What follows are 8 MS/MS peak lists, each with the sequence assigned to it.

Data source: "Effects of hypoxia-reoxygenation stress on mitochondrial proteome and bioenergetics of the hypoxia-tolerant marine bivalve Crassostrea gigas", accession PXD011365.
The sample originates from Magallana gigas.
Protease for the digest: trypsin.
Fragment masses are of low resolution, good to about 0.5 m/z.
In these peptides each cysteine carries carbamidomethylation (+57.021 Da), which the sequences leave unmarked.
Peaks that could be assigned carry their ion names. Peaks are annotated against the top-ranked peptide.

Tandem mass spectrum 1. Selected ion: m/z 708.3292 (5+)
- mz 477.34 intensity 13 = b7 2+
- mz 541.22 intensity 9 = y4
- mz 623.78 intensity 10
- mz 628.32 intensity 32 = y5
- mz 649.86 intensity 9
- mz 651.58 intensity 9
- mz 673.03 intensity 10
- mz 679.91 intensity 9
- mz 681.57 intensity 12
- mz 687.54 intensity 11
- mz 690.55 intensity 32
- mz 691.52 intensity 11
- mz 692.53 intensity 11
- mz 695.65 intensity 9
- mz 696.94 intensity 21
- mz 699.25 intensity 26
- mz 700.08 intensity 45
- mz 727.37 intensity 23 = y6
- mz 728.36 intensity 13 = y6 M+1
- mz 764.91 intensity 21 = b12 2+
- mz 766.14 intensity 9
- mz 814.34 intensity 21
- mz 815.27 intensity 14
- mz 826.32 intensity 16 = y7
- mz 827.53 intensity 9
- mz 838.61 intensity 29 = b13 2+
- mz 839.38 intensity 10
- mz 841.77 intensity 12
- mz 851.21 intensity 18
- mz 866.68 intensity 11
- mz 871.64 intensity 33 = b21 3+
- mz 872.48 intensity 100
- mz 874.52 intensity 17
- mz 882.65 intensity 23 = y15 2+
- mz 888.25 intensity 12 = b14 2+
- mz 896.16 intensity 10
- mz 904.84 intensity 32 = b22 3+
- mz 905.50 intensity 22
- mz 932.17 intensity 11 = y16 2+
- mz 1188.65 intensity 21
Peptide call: HFIECEHYTTPLFVTENHNQDVVVSNHDR
Match probability: 0.90

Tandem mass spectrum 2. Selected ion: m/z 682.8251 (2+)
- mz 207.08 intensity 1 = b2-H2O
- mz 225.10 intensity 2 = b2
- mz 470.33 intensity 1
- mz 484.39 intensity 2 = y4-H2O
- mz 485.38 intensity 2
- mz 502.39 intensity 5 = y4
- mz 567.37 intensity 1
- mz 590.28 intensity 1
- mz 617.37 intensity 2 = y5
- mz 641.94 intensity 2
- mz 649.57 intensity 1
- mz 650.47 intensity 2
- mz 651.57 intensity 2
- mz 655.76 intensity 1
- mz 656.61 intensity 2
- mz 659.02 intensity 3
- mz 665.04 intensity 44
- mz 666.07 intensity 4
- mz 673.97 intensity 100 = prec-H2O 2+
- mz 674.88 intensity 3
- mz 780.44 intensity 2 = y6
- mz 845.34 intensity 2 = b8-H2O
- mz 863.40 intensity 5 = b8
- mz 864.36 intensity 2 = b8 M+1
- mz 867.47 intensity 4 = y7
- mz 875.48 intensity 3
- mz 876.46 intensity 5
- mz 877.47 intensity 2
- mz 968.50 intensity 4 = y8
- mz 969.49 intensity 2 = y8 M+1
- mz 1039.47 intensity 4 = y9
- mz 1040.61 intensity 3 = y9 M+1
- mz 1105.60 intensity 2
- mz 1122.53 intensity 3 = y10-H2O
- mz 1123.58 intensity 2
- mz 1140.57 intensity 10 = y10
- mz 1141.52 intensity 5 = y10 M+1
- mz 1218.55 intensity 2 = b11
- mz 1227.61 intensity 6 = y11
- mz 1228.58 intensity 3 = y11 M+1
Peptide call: HSTATSYDQNLK
Match probability: 0.99

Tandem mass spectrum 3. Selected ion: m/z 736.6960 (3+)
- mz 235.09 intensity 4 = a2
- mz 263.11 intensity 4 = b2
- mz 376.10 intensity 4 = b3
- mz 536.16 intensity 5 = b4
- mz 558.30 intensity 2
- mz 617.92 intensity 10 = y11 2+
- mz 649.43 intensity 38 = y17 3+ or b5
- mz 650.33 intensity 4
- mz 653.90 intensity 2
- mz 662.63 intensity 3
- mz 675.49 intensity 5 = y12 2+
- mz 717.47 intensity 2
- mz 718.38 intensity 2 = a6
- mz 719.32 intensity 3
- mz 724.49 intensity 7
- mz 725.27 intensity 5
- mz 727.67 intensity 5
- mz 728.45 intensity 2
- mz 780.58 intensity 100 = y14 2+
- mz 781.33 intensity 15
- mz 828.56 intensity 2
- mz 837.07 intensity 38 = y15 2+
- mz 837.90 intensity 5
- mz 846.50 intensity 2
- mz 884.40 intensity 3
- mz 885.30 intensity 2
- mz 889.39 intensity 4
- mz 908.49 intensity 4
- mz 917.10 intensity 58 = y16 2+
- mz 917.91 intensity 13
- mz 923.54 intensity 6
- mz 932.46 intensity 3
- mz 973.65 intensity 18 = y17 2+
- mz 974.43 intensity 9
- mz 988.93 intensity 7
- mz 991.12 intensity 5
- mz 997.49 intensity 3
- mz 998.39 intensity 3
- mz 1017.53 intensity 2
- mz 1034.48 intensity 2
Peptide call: DFLCLPLDPDHGVLQPEDK
Match probability: 0.99

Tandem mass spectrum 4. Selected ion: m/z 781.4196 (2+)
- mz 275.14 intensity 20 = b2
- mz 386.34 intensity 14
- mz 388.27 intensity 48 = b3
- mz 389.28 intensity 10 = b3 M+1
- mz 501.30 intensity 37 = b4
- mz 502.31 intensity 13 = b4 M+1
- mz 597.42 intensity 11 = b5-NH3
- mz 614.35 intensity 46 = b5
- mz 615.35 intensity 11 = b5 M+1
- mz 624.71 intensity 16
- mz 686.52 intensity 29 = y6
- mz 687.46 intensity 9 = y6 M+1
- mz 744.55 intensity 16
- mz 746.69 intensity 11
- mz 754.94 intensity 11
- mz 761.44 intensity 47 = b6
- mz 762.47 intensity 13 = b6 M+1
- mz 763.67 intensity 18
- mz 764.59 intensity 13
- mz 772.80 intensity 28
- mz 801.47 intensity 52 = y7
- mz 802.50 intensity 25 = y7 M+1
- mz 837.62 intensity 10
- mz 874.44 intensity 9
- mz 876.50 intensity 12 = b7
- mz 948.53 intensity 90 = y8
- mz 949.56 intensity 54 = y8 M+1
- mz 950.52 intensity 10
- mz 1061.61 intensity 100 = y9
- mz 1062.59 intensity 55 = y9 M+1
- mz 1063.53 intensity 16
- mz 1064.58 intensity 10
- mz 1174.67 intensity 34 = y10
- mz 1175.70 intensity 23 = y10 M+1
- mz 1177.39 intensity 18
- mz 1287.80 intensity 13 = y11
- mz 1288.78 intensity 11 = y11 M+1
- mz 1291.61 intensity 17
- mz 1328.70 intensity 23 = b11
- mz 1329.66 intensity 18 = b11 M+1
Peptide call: NCLILFDPELISK
Match probability: 0.99

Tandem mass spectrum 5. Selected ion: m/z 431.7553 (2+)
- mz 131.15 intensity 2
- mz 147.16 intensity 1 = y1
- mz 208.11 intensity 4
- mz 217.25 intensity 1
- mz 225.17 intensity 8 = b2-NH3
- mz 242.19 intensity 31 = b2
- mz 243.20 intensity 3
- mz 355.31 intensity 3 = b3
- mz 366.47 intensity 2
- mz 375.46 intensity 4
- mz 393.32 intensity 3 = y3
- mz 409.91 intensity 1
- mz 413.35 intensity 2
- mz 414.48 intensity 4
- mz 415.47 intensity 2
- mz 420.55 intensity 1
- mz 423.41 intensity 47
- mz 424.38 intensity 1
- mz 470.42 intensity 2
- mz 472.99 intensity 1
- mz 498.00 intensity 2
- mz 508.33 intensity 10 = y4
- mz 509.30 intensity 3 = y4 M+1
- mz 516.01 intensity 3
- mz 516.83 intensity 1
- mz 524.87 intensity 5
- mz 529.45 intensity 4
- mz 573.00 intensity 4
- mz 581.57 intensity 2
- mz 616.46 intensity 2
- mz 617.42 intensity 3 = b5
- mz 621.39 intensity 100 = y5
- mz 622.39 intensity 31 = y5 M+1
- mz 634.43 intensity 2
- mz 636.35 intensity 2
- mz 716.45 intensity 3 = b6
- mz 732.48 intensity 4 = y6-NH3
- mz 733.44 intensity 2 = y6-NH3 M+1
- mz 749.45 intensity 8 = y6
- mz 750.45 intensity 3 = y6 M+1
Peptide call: LQLDFVK
Match probability: 0.99

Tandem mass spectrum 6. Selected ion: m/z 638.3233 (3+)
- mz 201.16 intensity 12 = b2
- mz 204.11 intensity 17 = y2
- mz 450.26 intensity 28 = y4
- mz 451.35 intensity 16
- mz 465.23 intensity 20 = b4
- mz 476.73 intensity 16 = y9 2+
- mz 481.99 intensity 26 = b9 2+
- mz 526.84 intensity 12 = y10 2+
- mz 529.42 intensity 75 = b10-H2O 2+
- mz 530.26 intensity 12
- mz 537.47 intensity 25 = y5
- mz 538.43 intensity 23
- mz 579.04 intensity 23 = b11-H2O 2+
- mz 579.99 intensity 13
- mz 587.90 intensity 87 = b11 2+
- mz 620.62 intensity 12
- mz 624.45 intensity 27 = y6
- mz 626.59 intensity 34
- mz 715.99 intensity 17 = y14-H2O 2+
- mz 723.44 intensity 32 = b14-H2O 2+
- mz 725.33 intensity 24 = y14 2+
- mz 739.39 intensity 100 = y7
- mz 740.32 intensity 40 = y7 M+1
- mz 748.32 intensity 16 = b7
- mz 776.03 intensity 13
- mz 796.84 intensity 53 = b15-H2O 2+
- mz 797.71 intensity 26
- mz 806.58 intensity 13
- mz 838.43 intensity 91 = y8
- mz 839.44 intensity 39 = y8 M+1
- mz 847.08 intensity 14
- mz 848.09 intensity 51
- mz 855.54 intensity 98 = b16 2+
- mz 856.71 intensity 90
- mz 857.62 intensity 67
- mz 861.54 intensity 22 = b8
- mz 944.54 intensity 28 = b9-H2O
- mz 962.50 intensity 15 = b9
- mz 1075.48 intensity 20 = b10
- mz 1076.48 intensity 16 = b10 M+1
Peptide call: AEYTPDALTLVDSSFVGK
Match probability: 0.99

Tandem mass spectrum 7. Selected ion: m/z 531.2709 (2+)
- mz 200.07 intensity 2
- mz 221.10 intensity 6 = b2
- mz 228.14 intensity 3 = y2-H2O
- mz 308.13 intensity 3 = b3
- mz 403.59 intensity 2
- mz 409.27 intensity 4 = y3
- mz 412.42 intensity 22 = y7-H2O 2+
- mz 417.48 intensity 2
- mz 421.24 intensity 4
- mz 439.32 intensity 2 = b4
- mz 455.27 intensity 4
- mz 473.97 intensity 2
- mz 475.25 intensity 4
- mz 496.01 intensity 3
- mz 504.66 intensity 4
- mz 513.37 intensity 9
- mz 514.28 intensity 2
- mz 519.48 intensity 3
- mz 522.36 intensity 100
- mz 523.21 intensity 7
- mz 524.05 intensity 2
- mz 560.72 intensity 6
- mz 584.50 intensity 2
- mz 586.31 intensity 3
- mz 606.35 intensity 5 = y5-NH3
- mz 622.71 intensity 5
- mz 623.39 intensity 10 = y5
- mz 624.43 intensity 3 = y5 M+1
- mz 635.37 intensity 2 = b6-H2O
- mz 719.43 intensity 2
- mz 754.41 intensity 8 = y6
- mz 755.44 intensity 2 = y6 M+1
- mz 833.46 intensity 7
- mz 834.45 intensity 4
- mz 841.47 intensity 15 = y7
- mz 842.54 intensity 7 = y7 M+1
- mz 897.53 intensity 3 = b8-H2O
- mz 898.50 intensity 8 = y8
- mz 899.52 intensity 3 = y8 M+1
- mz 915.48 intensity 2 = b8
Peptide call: YGSMTIYVK
Match probability: 0.99

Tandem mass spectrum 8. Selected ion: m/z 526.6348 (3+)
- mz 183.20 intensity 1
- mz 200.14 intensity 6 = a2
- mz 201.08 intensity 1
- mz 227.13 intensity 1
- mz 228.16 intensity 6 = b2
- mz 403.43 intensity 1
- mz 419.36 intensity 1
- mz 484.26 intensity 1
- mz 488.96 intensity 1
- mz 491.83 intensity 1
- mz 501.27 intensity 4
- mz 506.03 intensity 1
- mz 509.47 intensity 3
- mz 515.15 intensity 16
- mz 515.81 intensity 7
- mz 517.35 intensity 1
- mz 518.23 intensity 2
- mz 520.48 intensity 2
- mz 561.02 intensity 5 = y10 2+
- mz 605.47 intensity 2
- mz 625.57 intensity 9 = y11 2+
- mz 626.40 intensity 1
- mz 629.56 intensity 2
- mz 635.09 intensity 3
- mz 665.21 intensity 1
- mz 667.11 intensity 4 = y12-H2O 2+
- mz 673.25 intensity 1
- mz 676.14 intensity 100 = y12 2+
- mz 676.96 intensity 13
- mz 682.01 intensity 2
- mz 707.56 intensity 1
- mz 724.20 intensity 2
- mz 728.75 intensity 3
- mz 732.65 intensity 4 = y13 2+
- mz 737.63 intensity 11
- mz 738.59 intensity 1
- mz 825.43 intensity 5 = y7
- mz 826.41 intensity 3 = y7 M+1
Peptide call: NLTEPVVELVSHIK
Match probability: 0.90